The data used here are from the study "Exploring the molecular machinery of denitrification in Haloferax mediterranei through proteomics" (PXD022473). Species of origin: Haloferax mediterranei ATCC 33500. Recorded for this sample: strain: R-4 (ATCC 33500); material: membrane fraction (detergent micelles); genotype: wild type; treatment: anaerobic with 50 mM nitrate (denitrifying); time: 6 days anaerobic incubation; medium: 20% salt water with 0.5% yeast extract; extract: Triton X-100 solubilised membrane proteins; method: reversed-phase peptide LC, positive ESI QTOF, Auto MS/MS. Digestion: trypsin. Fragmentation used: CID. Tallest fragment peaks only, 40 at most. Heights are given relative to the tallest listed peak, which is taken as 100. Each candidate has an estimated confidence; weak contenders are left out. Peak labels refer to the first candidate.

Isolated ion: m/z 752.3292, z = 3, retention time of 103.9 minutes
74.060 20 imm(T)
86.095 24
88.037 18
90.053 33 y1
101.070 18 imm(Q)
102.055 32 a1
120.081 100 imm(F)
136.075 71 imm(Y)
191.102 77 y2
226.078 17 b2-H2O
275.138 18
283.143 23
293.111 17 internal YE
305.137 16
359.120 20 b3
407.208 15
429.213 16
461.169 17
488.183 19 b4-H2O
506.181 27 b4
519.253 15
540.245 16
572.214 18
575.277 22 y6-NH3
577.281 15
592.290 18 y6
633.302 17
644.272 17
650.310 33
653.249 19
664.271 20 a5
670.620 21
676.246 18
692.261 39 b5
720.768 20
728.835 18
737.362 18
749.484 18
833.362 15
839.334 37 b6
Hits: {"ENDFWFYEGAEQFVTSNTA": 0.90}
Modifications: none; Theoretical neutral mass: 2253.9491 Da; Error: +7.4 ppm; Protein: Uncharacterized protein (HFX_2807, I3R8C0); Residues whose order the peaks leave open: E1-D3, Y7-F13, V14-N17